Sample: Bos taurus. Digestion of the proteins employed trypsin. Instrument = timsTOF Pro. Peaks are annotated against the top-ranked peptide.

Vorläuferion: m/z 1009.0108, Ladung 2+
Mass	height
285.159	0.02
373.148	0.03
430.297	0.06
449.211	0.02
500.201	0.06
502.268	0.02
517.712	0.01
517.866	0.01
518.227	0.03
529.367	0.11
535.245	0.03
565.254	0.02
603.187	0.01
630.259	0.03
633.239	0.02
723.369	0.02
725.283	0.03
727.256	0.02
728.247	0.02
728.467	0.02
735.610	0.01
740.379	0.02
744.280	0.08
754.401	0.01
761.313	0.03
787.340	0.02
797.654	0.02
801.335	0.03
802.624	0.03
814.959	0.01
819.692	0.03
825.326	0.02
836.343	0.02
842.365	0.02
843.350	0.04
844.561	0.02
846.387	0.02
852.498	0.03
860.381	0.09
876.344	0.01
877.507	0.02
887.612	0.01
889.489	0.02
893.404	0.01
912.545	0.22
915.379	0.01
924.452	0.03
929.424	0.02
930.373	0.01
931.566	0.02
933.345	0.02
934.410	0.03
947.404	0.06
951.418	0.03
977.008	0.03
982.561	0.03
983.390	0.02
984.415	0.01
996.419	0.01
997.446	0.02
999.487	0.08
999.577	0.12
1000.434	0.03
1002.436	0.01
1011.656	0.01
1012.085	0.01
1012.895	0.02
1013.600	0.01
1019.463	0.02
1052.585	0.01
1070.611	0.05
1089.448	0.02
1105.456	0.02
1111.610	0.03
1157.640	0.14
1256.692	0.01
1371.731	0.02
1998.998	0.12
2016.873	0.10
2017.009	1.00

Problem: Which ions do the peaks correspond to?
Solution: 430.297: y4+ | 529.367: y5+ | 728.467: y7+ | 912.545: y9+ | 999.577: y10+ | 1070.611: y11+ | 1157.640: y12+ | 1256.692: y13+ | 1371.731: y14+ | 518.227: b4+ | 761.313: b6+ | 860.381: b7+ | 947.404: b8+ | 1105.456: b10+ | 982.561: y10-NH3+ | 1052.585: y11-H2O+ | 744.280: b6-NH3+ | 842.365: b7-H2O+ | 843.350: b7-NH3+ | 930.373: b8-NH3+ | 1000.434: b9-H2O+ | 977.008: precursor-CH4SO++ | 2017.009: precursor+

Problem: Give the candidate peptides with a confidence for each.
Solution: QLM(ox)EQDVSASPSAQVLGLK [confident]